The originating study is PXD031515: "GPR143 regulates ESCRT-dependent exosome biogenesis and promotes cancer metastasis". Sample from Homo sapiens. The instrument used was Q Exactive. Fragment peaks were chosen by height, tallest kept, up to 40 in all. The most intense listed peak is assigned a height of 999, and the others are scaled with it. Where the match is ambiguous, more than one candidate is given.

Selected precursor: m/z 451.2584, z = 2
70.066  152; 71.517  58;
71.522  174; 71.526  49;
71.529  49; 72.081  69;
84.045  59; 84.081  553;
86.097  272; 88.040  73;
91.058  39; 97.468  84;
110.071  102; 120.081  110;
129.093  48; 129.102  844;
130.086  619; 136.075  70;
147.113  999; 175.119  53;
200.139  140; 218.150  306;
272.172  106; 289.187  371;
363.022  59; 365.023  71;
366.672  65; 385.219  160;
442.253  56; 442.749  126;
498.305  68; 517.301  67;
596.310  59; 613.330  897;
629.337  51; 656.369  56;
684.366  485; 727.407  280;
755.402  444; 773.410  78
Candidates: {"RLDLDAAK": "85%", "[Acetyl]-SRVIDAAK": "5%"}
More than one peptide fits the precursor and some of the fragments.
PTMs: none
Theoretical neutral mass: 900.5029 Da
Precursor error: -0.7 ppm
Bonds covered: 5 of 7
Precursor neutral mass: 900.502 Da
Residues whose order the peaks leave open: R1-D3
Annotated peaks under the best match: immonium K-NH3 (84.081), immonium L/I (86.097), immonium D (88.040), y1-H2O (129.102), y1-NH3 (130.086), y1 (147.113), y2-H2O (200.139), y2 (218.150), y3 (289.187), b3 (385.219), precursor-H2O(2+) (442.253), precursor-NH3(2+) (442.749), b4 (498.305), y5 (517.301), b5-NH3 (596.310), b5 (613.330), a6 (656.369), b6 (684.366), y7-H2O (727.407), b7 (755.402)